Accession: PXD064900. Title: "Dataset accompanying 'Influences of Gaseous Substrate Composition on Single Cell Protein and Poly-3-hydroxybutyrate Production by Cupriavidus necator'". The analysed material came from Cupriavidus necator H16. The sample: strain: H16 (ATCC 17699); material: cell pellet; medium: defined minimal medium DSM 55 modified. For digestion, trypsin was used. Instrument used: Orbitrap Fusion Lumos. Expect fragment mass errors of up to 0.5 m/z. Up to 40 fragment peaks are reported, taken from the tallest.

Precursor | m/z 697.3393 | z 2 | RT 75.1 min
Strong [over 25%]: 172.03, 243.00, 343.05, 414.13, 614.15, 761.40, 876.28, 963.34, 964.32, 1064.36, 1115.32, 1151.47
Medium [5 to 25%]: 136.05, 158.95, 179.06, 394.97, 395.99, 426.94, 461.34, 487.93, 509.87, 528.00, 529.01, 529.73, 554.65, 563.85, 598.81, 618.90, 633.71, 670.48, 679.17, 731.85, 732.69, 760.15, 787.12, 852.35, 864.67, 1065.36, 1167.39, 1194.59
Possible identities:
  GNASTSDFSPAALR (99%)
Modifications: none
Calculated mass: 1392.6634 Da
Error: +0.5 ppm
Matched intensity: 46%
Cleavages seen: 7 of 13
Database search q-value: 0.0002
Species: Cupriavidus necator
Neutral mass: 1392.664 Da
Order taken from the database: G1-N2, S9-R14
Peaks accounted for: 172.03 -> b2, 243.00 -> b3, 414.13 -> b5-NH3, 614.15 -> y6, 761.40 -> y7, 876.28 -> y8, 963.34 -> y9, 1064.36 -> y10, 1065.36 -> y10 M+1, 1151.47 -> y11